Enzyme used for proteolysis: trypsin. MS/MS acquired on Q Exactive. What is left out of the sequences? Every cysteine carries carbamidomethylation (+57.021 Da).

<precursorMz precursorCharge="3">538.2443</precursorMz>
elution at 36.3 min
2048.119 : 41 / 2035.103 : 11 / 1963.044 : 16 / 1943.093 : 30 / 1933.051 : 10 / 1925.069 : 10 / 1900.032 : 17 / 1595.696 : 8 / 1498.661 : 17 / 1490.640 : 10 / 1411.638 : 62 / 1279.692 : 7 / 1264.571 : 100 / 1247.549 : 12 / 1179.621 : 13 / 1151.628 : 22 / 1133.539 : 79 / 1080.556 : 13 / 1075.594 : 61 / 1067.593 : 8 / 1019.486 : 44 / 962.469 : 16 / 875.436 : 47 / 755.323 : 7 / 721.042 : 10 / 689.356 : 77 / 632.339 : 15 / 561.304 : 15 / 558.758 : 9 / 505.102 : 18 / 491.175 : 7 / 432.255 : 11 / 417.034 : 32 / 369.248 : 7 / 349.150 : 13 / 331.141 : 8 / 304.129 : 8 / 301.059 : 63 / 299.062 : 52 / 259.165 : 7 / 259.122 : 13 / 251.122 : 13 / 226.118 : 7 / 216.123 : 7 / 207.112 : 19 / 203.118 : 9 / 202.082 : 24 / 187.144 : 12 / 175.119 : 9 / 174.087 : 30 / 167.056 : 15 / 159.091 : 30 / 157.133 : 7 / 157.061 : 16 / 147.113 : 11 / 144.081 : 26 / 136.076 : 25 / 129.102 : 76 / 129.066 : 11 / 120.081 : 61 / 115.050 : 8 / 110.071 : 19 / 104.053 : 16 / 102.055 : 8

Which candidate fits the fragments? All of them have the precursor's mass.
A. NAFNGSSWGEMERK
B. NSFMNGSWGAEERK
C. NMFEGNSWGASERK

NSFMNGSWGAEERK, labeled B. Per candidate, the matched b and y ions number 3 for A, 14 for B and 3 for C.

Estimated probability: 0.99
Interpreted peaks: 1264.571 [y11]; 1133.539 [y10]; 689.356 [y6]; 129.102 [y1-H2O]; 1411.638 [y12]; 120.081 [F immonium]; 875.436 [y7]; 1019.486 [y9]; 174.087 [a2]; 159.091 [W immonium]; 202.082 [b2]; 1498.661 [y13]; 962.469 [y8]; 104.053 [M immonium]; 632.339 [y5]; 561.304 [y4]; 349.150 [b3]; 1247.549 [y11-NH3]; 432.255 [y3]; 129.066 [int(GA)]; 147.113 [y1]; 558.758 [y10-NH3^2]; 331.141 [b3-H2O]; 102.055 [E immonium]